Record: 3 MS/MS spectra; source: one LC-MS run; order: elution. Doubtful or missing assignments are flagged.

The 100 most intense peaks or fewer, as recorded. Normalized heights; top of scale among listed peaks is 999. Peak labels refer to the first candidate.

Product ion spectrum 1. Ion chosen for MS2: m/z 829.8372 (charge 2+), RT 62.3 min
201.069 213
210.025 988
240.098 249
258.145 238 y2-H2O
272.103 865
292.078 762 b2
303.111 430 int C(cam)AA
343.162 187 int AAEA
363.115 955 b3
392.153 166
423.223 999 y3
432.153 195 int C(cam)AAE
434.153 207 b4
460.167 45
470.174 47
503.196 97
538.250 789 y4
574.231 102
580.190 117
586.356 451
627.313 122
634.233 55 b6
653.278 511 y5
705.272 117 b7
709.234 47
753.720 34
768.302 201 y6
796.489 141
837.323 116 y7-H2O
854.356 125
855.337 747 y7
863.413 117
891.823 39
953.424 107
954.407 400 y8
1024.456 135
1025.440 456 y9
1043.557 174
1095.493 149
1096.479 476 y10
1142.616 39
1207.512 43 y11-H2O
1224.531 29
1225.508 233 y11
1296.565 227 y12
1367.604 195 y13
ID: MC(cam)AAEAAVSDDS(fo)FEK
Reliability: 90%
Molecular formula: C67H103N17O28S2
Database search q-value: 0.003

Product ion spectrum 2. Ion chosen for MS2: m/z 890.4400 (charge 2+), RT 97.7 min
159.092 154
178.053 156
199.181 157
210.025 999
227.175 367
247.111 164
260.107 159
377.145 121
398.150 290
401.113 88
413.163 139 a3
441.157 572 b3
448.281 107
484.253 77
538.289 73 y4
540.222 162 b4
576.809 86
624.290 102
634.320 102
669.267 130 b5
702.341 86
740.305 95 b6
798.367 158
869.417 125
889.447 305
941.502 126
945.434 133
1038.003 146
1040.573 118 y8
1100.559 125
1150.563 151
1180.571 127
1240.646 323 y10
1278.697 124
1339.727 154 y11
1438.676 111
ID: (carb)-MEHVEAFINKDYLK
Reliability: 35%

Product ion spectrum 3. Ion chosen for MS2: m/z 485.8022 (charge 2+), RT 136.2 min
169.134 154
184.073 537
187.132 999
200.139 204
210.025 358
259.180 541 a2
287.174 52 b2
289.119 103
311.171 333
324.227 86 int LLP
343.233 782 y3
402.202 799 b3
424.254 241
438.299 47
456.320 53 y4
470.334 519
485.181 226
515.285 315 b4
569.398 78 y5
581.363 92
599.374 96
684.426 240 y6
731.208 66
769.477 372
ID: (+26)-IFDLLPVK
Reliability: 90%
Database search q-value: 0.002

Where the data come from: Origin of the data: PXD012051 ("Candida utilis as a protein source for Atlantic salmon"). Origin (species): Salmo salar. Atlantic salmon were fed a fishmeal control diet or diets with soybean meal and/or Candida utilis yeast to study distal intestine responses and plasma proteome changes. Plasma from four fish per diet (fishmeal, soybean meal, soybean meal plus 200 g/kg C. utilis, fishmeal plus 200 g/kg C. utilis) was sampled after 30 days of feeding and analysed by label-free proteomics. Plasma diluted to 40 µg protein, in-solution trypsin digestion, ZipTip C18 cleanup; nanoLC on 50 cm Acclaim PepMap C18 coupled to Q Exactive, DDA top-10 HCD, label-free MS1 quantification with MaxQuant. The sample: material: blood plasma. The protease here was trypsin. Instrument for these spectra: Q Exactive.